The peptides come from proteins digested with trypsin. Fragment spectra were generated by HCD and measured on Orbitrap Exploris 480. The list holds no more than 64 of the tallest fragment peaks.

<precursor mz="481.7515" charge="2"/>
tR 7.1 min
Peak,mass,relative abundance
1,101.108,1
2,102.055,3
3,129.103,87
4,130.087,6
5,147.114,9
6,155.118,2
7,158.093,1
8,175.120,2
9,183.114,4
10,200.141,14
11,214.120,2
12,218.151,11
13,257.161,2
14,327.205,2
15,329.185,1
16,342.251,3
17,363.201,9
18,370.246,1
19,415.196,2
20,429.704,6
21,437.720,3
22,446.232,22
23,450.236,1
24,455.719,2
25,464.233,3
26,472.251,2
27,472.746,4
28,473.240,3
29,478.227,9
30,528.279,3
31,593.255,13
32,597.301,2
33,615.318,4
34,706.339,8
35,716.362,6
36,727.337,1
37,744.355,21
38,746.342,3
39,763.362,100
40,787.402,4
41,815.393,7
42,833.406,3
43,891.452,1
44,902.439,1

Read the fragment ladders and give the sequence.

The precursor, m/z 481.7515 with charge state 2+, has neutral mass 961.488 Da.

y fragments, read from the C-terminus, starting with one water and one proton (19.018):
y1 175.120: +156.102 = R
y3 363.201: +188.081 = perhaps G + M, or S + T (order unknown)
y4 478.227: +115.026 = D
y5 593.255: +115.028 = D
y6 706.339: +113.084 = L/I
y7 763.362: +57.023 = G
y8 891.452: +128.090 = K
Intact peptide (MH+) less the final y ion: 71.04 = A

b series | from N-terminus | start H+ (1.007):
b2 200.141: +199.134 = perhaps A + K (order unknown)
b3 257.161: +57.020 = G
b4 370.246: +113.085 = L/I

Combined: AKGLDD<188.081>R. These steps give only the mass of each gap. L = Leu or Ile.

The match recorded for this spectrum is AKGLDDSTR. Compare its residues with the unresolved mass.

188.081 Da is ST, whose residues add up to 188.080.
Total: 961.483 Da calculated, 961.488 Da from the precursor.

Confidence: high, 99%
Identified fragments: y1 175.12, y3 363.20, y4 478.23, y5 593.26, y6 706.34, y7 763.36, y8 891.45, y8++ 446.23, b2 200.14, b3 257.16, b4 370.25, y1-NH3 158.09, y7-NH3 746.34, y8-NH3++ 437.72, b2-NH3 183.11, a4 342.25, precursor-H2O++ 472.75, precursor-NH3++ 473.24, imm K 101.11